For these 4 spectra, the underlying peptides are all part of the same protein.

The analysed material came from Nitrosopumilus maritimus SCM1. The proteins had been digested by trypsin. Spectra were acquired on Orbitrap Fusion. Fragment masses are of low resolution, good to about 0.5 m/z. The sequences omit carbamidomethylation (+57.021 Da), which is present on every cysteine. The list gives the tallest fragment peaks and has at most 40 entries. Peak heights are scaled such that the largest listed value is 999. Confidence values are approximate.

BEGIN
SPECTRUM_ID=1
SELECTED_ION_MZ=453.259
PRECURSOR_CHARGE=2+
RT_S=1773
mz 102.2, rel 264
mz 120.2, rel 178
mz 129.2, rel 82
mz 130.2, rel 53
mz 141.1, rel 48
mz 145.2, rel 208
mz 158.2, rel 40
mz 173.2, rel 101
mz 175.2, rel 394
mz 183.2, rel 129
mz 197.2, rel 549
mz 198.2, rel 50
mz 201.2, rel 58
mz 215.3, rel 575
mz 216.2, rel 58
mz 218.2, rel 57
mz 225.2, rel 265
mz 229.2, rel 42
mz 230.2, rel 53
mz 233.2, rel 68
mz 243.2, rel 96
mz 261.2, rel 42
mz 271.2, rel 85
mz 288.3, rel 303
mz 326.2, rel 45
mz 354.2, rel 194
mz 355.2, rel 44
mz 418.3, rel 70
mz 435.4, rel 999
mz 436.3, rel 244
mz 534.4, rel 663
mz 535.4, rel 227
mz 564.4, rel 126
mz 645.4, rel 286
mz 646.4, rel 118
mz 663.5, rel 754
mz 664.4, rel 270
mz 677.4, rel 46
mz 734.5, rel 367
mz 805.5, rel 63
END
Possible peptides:
1. ELEVFLR | very high
Fragment annotation:
* 102.2 = a1
* 120.2 = immonium F
* 158.2 = y1-NH3
* 175.2 = y1
* 215.3 = a2
* 225.2 = b2-H2O
* 243.2 = b2
* 271.2 = y2-NH3
* 288.3 = y2
* 354.2 = b3-H2O
* 418.3 = y3-NH3
* 435.4 = y3
* 436.3 = y3 13C
* 534.4 = y4
* 535.4 = y4 13C
* 645.4 = y5-H2O
* 663.5 = y5
* 664.4 = y5 13C

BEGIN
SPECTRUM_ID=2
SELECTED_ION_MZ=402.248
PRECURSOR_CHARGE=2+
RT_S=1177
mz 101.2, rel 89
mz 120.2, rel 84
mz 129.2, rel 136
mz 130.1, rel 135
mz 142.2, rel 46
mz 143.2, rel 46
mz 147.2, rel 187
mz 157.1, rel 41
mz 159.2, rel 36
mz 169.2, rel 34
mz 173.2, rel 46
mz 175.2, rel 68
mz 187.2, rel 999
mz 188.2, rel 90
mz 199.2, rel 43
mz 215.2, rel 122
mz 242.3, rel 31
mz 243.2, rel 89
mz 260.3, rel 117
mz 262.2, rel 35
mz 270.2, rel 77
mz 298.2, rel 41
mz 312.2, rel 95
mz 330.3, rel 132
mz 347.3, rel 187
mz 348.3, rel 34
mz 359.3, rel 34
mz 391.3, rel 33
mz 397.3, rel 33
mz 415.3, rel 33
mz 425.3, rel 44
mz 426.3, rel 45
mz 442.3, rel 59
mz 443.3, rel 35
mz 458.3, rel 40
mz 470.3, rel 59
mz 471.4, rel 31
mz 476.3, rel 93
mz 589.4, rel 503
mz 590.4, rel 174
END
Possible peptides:
1. TILESLK | very high
Fragment annotation:
* 129.2 = y1-H2O
* 147.2 = y1
* 187.2 = a2
* 215.2 = b2
* 242.3 = y2-H2O
* 243.2 = y2-NH3
* 260.3 = y2
* 330.3 = y3-NH3
* 347.3 = y3
* 458.3 = y4-H2O
* 476.3 = y4
* 589.4 = y5
* 590.4 = y5 13C

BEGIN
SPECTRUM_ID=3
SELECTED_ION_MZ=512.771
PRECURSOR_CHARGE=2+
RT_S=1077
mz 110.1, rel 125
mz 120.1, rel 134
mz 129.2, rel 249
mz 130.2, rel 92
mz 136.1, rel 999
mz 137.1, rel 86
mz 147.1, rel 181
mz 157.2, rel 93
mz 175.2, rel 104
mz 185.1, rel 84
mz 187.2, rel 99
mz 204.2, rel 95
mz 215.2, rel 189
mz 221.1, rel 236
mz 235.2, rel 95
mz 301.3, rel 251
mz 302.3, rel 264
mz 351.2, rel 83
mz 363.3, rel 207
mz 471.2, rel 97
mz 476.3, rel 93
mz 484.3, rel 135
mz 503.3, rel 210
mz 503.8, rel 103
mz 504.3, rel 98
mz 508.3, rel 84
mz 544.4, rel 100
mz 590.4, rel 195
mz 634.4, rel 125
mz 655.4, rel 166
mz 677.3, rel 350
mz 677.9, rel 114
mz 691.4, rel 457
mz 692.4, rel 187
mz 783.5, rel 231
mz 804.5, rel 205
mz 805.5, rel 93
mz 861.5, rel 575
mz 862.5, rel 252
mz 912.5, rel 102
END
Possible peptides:
1. YGLTNITDK | very high
Fragment annotation:
* 129.2 = y1-H2O
* 147.1 = y1
* 221.1 = b2
* 363.3 = y3
* 476.3 = y4
* 503.8 = precursor-H2O^2
* 590.4 = y5
* 634.4 = a6
* 691.4 = y6
* 692.4 = y6 13C
* 804.5 = y7
* 805.5 = y7 13C
* 861.5 = y8
* 862.5 = y8 13C

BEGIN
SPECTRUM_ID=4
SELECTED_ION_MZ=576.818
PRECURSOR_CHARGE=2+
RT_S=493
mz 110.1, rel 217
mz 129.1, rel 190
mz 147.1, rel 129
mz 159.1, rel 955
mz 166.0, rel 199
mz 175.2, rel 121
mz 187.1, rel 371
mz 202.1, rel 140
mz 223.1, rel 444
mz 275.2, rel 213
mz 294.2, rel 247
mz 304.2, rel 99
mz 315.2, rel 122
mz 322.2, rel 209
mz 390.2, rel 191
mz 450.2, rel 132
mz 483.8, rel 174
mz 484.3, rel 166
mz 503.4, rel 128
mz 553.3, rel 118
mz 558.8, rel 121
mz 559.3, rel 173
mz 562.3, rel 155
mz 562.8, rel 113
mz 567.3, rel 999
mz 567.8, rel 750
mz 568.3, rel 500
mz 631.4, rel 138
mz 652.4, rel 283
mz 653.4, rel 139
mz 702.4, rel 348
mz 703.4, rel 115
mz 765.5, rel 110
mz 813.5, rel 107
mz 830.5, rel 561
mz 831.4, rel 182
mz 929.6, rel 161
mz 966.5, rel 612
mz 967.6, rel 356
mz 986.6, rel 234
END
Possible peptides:
1. SVSNIVYDKK | very high
Fragment annotation:
* 129.1 = y1-H2O
* 147.1 = y1
* 159.1 = a2
* 187.1 = b2
* 275.2 = y2
* 390.2 = y3
* 483.8 = y8^2
* 553.3 = y4
* 567.3 = precursor-H2O^2
* 652.4 = y5
* 653.4 = y5 13C
* 765.5 = y6
* 966.5 = y8
* 967.6 = y8 13C

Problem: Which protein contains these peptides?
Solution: Type 2 DNA topoisomerase 6 subunit A (top6A, A9A3P1).

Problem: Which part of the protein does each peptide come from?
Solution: TILESLK (21-27), SVSNIVYDKK (51-60), ELEVFLR (331-337), YGLTNITDK (350-358).

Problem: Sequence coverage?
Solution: In residues: 33 of 370, or 9%.